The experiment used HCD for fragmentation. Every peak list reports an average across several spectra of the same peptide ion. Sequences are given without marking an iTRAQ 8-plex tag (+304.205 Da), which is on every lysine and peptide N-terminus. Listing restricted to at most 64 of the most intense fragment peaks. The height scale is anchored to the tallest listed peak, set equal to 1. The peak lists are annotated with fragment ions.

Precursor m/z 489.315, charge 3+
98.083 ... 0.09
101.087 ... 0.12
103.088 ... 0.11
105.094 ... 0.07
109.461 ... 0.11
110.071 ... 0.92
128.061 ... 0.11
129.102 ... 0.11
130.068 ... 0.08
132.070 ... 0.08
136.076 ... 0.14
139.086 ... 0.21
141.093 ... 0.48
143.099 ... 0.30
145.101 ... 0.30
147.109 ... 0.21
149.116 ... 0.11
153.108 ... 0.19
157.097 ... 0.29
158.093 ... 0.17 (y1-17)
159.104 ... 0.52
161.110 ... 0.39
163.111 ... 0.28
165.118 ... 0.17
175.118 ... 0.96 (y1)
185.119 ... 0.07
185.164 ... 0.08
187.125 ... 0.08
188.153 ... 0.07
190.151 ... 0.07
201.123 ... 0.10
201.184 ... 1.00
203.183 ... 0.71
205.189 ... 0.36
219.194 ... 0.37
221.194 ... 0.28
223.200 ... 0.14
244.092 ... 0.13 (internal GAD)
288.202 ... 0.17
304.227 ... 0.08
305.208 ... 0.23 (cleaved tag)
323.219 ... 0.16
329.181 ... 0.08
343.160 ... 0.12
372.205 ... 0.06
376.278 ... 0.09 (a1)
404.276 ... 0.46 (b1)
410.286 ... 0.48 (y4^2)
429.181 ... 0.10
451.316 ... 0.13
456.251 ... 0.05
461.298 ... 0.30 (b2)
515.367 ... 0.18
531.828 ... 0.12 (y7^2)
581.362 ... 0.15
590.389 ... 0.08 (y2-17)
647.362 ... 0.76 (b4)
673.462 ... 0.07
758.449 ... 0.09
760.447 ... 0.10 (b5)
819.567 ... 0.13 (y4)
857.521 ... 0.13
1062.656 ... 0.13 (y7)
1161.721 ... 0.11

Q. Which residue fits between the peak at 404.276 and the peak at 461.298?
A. Gap: 57.022 | Match: glycine (G) | Residue mass: 57.021

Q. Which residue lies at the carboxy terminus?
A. Arginine (R).

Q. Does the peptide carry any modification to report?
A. No, nothing to report.

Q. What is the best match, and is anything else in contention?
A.
1) VGADIVKR (firm, 99%)

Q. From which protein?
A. Chaperonin 60 subunit beta 1, chloroplastic (CPN60B1, P21240), residues 494 to 501.